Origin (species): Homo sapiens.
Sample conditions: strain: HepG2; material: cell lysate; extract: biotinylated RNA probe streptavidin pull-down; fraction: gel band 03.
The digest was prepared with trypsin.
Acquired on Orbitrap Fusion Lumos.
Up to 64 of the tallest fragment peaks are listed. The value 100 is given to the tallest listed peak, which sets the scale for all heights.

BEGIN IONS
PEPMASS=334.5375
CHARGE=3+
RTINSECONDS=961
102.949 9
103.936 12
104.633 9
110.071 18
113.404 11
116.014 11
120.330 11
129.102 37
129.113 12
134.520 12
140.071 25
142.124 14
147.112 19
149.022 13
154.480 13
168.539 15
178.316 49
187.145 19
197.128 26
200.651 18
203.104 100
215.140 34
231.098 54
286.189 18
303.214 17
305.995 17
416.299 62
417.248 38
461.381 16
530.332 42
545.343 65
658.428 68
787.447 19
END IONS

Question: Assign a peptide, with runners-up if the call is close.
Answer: ITEIELRK, probability 0.99

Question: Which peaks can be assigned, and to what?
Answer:
- 147.112: y1
- 303.214: y2
- 416.299: y3
- 545.343: y4
- 658.428: y5
- 215.140: b2
- 129.102: y1-H2O
- 286.189: y2-NH3
- 197.128: b2-H2O
- 187.145: a2
- 129.113: Imm-R

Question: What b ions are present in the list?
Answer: b2.

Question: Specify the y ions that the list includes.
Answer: y1, y2, y3, y4 and y5.

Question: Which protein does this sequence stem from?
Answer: Cleavage and polyadenylation specificity factor subunit 2 (CPSF2, Q9P2I0), residues 376 to 383.